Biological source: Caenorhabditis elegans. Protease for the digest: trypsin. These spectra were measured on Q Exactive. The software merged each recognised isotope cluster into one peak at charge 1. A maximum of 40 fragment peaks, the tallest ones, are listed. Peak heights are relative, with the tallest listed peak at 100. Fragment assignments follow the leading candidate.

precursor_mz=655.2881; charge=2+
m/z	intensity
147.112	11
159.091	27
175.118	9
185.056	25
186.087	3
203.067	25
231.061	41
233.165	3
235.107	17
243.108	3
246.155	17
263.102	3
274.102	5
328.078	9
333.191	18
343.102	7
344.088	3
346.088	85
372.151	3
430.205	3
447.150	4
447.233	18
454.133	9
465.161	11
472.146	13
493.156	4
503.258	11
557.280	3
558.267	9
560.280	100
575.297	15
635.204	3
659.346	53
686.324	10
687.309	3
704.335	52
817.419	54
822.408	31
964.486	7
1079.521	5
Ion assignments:
147.112	y1
333.191	y2
447.233	y3
575.297	y4
704.335	y5
817.419	y6
964.486	y7
1079.521	y8
231.061	b2
346.088	b3
493.156	b4
430.205	y3-NH3
557.280	y4-H2O
558.267	y4-NH3
686.324	y5-H2O
687.309	y5-NH3
328.078	b3-H2O
203.067	a2
465.161	a4
235.107	internal DF-CO
243.108	internal QN
263.102	internal DF
372.151	internal EQN
159.091	immonium W
Possible peptides: {"DN(+0.98)DFLEQNWK": 0.98}
Modified residues: deamidation on N2
Calculated mass: 1308.5622 Da
Error: -0.5 ppm
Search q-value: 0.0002
Taxon: Caenorhabditis elegans
Precursor neutral mass: 1308.562 Da